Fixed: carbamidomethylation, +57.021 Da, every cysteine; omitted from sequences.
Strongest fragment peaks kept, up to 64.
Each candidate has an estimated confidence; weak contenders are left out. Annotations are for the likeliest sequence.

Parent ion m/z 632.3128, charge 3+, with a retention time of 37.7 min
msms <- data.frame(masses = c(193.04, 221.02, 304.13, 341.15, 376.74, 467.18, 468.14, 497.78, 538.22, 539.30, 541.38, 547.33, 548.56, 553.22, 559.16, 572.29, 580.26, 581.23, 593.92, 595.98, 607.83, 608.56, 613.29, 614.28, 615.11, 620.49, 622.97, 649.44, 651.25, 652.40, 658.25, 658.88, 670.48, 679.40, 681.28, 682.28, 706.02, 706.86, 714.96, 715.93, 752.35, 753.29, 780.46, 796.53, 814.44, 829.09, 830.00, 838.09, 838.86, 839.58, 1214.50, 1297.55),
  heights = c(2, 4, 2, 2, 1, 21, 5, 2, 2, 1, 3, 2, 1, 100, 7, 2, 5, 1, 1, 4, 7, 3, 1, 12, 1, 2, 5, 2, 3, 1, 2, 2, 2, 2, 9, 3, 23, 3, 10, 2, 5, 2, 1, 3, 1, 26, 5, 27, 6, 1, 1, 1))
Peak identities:
y(2)	304.13
y(3)	467.18
y(4)	580.26
y(5)	681.28
y(6)	752.35
y(9)++	541.38
y(10)++	622.97
y(14)++	838.09
b(2)	221.02
b(5)	538.22
b(6)	651.25
b(10)++	572.29
b(11)	1214.50
b(11)++	607.83
b(13)++	714.96
b(14)++	796.53
y(14)-H2O++	829.09
b(12)-H2O++	649.44
b(13)-H2O++	706.02
a(2)	193.04
y(10)-NH3++ or y(10)-H2O++	614.28
y(3) 13C	468.14
y(4) 13C	581.23
b(6) 13C	652.40
y(5) 13C	682.28
y(6) 13C	753.29
Potential peptides:
  GYPGYLYTDLATLYER: 0.99
Modifications: none
Molecular formula: C89H127N19O27
Monoisotopic mass: 1893.9149 Da
Share of listed intensity explained: 55%
Bond coverage: 9 of 15
Measured neutral mass: 1893.917 Da
Residues whose order the peaks leave open: G1-Y2, P3-Y5, T8-L10, E15-R16

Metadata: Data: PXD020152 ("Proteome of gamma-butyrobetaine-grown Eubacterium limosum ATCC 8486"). Sample source (organism): Eubacterium limosum. Sample conditions: strain: ATCC 8486; genome: CP019962.1; material: cells; treatment: gamma-butyrobetaine as growth substrate; dose: 50 mM; medium: defined anaerobic low salt medium. Digestion of the proteins employed trypsin. The instrument in this experiment was Orbitrap Fusion. Fragments were measured at unit resolution, so match them within 0.5 m/z.